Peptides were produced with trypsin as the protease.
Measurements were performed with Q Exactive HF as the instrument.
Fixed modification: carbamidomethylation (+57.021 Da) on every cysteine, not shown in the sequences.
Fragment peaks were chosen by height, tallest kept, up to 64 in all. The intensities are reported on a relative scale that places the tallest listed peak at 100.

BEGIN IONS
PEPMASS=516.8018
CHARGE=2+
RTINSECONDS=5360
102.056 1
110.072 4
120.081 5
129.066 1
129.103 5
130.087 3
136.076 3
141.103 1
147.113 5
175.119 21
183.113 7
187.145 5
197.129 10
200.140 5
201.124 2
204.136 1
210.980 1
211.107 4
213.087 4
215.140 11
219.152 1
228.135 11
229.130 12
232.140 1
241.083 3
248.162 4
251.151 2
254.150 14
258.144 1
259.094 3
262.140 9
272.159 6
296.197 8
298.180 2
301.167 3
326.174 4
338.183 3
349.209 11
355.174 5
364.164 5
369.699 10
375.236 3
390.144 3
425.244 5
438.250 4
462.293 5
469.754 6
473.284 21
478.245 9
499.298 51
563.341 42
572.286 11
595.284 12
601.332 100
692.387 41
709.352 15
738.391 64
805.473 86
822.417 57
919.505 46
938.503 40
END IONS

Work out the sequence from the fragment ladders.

The precursor's neutral mass is 1031.589 Da, given m/z 516.8018 and charge 2+.

y series, C-terminal residue first, counted from water plus a proton (19.018):
y1 147.113: +128.095 = K
y2 248.162: +101.049 = T
y3 349.209: +101.047 = T
y4 462.293: +113.084 = L/I
y5 563.341: +101.048 = T
y6 692.387: +129.046 = E
y7 805.473: +113.086 = L/I
y8 919.505: +114.032 = N
Difference between MH+ and the last y ion: 113.09 = L/I

For the matched peptide, LNLETLTTK, the calculated mass is 1031.586 Da. These steps cannot tell L from I.

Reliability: 0.99
Fragment annotation: y1 = 147.113, y2 = 248.162, y3 = 349.209, y4 = 462.293, y5 = 563.341, y6 = 692.387, y7 = 805.473, y8 = 919.505, b2 = 228.135, y1-H2O = 129.103, y1-NH3 = 130.087, y6-NH3(2+) = 338.183, b2-NH3 = 211.107, a2 = 200.140, immonium E = 102.056